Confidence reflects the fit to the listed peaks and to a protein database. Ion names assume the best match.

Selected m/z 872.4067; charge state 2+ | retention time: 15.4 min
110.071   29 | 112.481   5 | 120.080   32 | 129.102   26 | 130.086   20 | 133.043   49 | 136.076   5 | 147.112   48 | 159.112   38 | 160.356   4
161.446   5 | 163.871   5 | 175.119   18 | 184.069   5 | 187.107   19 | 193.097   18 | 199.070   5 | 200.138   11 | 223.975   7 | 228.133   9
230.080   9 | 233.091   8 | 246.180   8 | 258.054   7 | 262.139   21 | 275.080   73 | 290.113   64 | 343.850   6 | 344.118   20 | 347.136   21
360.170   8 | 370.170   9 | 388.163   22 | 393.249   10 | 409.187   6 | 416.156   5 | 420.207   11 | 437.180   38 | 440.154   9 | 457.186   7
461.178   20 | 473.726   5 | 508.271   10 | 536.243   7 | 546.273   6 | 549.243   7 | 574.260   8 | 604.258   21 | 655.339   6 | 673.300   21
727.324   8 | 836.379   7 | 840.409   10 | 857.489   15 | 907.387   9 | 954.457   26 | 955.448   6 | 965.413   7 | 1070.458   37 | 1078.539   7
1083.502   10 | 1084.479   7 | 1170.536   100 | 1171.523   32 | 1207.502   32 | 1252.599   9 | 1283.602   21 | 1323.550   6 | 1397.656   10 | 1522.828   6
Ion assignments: [(147.112, "y1"), (246.180, "y2"), (393.249, "y3"), (508.271, "y4"), (655.339, "y5"), (840.409, "y7"), (954.457, "y8"), (1083.502, "y9"), (1170.536, "y10"), (1283.602, "y11"), (1397.656, "y12"), (187.107, "b2"), (347.136, "b3"), (461.178, "b4"), (574.260, "b5"), (129.102, "y1-H2O"), (130.086, "y1-NH3"), (159.112, "a2"), (388.163, "internal C[Carbamidomethyl]NI"), (120.080, "imm. F"), (133.043, "imm. C(cam)")]
Potential peptides:
  SVC[Carbamidomethyl]NISENANFDFVK: very high
Monoisotopic mass: 1742.7934 Da
Mass error: +3.1 ppm
Explained intensity: 43%
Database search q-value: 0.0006
From protein: Uncharacterized protein (DDB_G0290465, Q54G31)
Location: 264-278
Organism: Dictyostelium discoideum
Measured neutral mass: 1742.799 Da

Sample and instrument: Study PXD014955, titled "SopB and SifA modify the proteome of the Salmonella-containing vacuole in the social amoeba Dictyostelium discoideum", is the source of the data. Species listed for the study: Dictyostelium discoideum and Salmonella enterica subsp. enterica serovar Typhimurium str. 14028S. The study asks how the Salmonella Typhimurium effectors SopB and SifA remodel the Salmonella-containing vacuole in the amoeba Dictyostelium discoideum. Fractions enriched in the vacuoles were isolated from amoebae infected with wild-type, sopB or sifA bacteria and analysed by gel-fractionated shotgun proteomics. The sample: fraction: gel slice 4. The protein sample was treated with trypsin for digestion. These are HCD spectra acquired on Q Exactive.